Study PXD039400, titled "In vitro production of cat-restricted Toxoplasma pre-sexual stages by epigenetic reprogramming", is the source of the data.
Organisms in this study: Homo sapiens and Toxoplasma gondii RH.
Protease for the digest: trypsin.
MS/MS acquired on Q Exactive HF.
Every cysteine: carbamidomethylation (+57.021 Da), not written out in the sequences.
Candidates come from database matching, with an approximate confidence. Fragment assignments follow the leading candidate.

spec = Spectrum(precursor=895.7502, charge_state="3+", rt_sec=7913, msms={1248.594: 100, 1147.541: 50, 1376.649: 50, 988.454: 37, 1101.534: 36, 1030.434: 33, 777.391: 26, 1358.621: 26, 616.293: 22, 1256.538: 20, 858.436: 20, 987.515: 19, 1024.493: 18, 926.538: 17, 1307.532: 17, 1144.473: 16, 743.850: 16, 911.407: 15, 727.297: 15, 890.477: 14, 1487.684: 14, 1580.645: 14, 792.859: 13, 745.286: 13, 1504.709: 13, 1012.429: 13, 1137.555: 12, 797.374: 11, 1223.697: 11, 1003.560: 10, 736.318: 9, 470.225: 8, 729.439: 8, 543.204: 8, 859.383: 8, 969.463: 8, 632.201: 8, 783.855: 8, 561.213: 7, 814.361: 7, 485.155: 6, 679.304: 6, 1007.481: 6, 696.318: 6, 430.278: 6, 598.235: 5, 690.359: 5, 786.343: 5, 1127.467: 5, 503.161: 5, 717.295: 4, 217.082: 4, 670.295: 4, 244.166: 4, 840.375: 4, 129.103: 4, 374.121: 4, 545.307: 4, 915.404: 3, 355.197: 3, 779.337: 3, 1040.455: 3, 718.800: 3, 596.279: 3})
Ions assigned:
217.082  b2
244.166  y2
355.197  int PEK
374.121  int EED
470.225  int PEKD
503.161  int EEED
543.204  b6-H2O
561.213  b6
670.295  b13-H2O++
679.304  b13++
696.318  int PEKDPE
727.297  b14-H2O++
736.318  b14++
783.855  b15-H2O++
792.859  b15++
915.404  b9
988.454  y8
1012.429  b10-H2O
1030.434  b10
1101.534  y9
1127.467  b11
1256.538  b12
Shortlist:
1) TDAGSEPEKDPETNLLEEEDELKP 0.90
Molecular formula: C112H177N27O49
Calculated monoisotopic mass: 2684.2188 Da
Backbone bonds with an ion: 11 of 23
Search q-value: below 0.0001